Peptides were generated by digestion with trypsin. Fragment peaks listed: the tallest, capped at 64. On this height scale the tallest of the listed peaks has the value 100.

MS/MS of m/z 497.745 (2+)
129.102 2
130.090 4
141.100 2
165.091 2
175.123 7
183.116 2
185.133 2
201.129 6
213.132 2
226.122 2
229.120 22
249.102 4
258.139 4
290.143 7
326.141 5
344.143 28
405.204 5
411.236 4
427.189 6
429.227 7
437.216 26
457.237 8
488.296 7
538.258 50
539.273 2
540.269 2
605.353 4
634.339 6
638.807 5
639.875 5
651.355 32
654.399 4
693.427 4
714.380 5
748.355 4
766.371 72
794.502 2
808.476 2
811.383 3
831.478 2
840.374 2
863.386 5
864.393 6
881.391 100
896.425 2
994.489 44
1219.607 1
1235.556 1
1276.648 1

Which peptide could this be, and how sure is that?
IDDLTFDR
Probability: 0.99

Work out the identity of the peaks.
229.12 (b2+), 290.14 (y2+), 326.14 (b3-H2O+), 344.14 (b3+), 437.22 (y3+), 457.24 (b4+), 538.26 (y4+), 540.27 (b5-H2O+), 651.36 (y5+), 748.36 (y6-H2O+), 766.37 (y6+), 863.39 (y7-H2O+), 881.39 (y7+)

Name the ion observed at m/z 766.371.
The annotation at m/z 766.371 is y6+, which stands for the last 6 residues (DLTFDR), charge 1+.

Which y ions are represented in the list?
y2, y3, y4, y5, y6 and y7.

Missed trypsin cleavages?
It has none.

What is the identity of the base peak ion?
It is y7+ at m/z 881.391: the last 7 residues (DDLTFDR), charge 1+.